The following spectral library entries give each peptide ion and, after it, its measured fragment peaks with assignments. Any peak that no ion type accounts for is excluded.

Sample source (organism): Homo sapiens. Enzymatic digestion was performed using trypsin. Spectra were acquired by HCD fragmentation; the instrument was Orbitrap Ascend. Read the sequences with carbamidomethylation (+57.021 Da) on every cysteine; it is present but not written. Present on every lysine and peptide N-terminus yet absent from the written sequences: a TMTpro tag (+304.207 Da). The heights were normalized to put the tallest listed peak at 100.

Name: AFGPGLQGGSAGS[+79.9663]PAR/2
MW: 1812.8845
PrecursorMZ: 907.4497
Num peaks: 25
175.118 8 y(1)
305.215 2 cleaved tag
343.208 27 y(3)
348.256 2 a(1)
376.251 14 b(1)
523.321 7 b(2)
567.228 2 y(5)
580.341 7 b(3)
684.340 2 y(8)-H3PO4
734.413 2 b(5)
741.362 3 y(9)-H3PO4
847.497 4 b(6)
858.459 100 parent-H3PO4 2+
869.418 2 y(10)-H3PO4
898.442 5 parent-H2O 2+
975.558 5 b(7)
1032.584 2 b(8)
1136.578 5 y(13)-H3PO4
1193.597 10 y(14)-H3PO4
1234.559 2 y(13)
1247.666 3 b(11)
1291.572 2 y(14)
1340.673 10 y(15)-H3PO4
1373.710 9 b(13)-H3PO4
1438.644 4 y(15)
Confidence: secure

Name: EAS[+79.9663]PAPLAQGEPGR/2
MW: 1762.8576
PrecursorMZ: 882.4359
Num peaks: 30
175.119 3 y(1)
305.214 1 cleaved tag
312.166 5 y(3)-NH3
329.193 16 y(3)
406.262 3 a(1)
434.256 9 b(1)
505.294 5 b(2)
515.257 2 y(5)
574.315 27 b(3)-H3PO4
596.302 2 int(PLAQGE)
643.316 1 y(6)
714.351 3 y(7)
742.405 6 b(5)-H3PO4
833.446 100 parent-H3PO4 2+
840.380 3 b(5)
873.428 3 parent-H2O 2+
907.463 1 y(9)-NH3
924.487 14 y(9)
952.542 2 b(7)-H3PO4
995.524 1 y(10)
1023.580 2 b(8)-H3PO4
1074.566 2 y(11)-H2O
1092.577 45 y(11)
1151.634 1 b(9)-H3PO4
1161.599 4 y(12)-H3PO4
1232.636 8 y(13)-H3PO4
1241.565 1 y(12)-H2O
1330.613 1 y(13)
1337.700 4 b(11)-H3PO4
1435.680 2 b(11)
Confidence: secure

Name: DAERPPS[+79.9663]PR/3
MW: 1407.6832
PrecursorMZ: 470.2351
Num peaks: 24
157.108 1 y(1)-H2O
158.092 2 y(1)-NH3
175.119 17 y(1)
254.161 2 y(2)-H2O
255.145 4 y(2)-NH3
268.153 3 y(5)-H3PO4 2+
272.171 56 y(2)
341.193 4 y(3)-H3PO4
346.203 4 y(6)-H3PO4 2+
357.188 2 int(AER)
388.714 15 b(4) 2+
420.241 12 b(1)
437.241 5 b(5) 2+
437.575 100 parent-H3PO4 3+
446.243 20 y(8)-H3PO4 2+
485.767 3 b(6) 2+
491.278 5 b(2)
520.278 54 b(7)-H3PO4 2+
535.298 10 y(5)-H3PO4
568.807 2 b(8)-H3PO4 2+
620.319 7 b(3)
633.274 1 y(5)
759.395 3 b(4)-NH3
776.422 1 b(4)
Confidence: secure

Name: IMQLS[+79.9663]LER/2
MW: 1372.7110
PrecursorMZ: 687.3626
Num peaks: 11
175.119 5 y(1)
390.303 1 a(1)
417.245 2 y(3)
418.298 3 b(1)
549.339 2 b(2)
638.374 100 parent-H3PO4 2+
677.398 2 b(3)
858.448 4 y(7)-H3PO4
859.504 1 b(5)-H3PO4
972.589 1 b(6)-H3PO4
1101.631 2 b(7)-H3PO4
Confidence: secure

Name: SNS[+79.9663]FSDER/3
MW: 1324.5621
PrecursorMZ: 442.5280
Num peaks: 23
120.081 60 immonium F
158.093 4 y(1)-NH3
175.119 27 y(1)
203.066 2 int(SD)
286.151 7 y(2)-H2O
287.135 5 y(2)-NH3
304.162 100 y(2)
305.214 9 cleaved tag
361.659 5 y(6)-H3PO4 2+
364.252 5 a(1)
392.247 23 b(1)
402.163 2 y(3)-NH3
419.189 18 y(3)
478.295 3 a(2)
488.211 4 y(4)-H2O
488.280 5 b(2)-H2O
489.194 2 y(4)-NH3
506.221 62 y(4)
506.290 41 b(2)
575.312 33 b(3)-H3PO4
635.280 1 y(5)-H2O
653.290 6 y(5)
722.312 2 y(6)-H3PO4
Confidence: secure

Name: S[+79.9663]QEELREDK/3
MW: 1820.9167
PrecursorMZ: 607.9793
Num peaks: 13
305.214 2 cleaved tag
451.320 3 y(1)
482.790 8 y(5) 2+
547.312 3 y(6) 2+
566.347 1 y(2)
575.320 100 parent-H3PO4 3+
631.337 2 b(3)-H3PO4
637.320 4 b(8)-H3PO4 2+
675.862 2 y(8) 2+
695.389 2 y(3)
760.378 5 b(4)-H3PO4
834.457 1 y(4)-NH3
858.356 1 b(4)
Confidence: secure